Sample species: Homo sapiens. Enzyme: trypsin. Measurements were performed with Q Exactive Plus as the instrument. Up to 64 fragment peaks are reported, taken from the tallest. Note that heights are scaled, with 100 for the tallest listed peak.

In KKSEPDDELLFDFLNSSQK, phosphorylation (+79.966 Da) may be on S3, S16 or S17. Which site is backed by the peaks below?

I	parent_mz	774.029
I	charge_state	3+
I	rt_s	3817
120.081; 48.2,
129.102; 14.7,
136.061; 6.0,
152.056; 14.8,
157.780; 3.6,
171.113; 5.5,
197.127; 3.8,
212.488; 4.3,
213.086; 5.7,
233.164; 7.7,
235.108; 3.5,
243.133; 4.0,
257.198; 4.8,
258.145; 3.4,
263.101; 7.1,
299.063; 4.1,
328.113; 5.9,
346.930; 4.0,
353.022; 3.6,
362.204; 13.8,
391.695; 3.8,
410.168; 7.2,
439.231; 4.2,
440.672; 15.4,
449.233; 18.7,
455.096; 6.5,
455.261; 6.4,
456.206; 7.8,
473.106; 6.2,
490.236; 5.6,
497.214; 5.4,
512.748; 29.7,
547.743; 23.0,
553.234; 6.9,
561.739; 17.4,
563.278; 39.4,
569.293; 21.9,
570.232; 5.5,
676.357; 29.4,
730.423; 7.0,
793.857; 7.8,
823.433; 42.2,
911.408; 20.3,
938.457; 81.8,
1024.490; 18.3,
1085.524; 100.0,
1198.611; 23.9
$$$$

It sits on S3: KKS[Phospho]EPDDELLFDFLNSSQK. ion(s): y7 at 823.433, y8 at 938.457 and y9 at 1085.524 | fits: S3 | does not fit: S16. The fragment evidence, y7 at 823.433, y8 at 938.457 and y9 at 1085.524, agrees with S3 but not with S17.

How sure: very high, 99%
Fragment assignments: 120.081 is imm. F | 129.102 is b2^2 | 213.086 is internal PD | 235.108 is internal FD-CO | 243.133 is internal EL | 257.198 is b2 | 258.145 is y2-NH3 | 263.101 is internal FD | 328.113 is internal PDD | 362.204 is y3 | 391.695 is b7-H3PO4^2 | 410.168 is internal FDF | 440.672 is b7^2 | 449.233 is y4 | 455.261 is b4-H3PO4 | 456.206 is b8-H3PO4^2 | 512.748 is b9-H3PO4^2 | 553.234 is b4 | 561.739 is b9^2 | 563.278 is y5 | 569.293 is b10-H3PO4^2 | 676.357 is y6 | 823.433 is y7 | 911.408 is b8-H3PO4 | 938.457 is y8 | 1024.490 is b9-H3PO4 | 1085.524 is y9 | 1198.611 is y10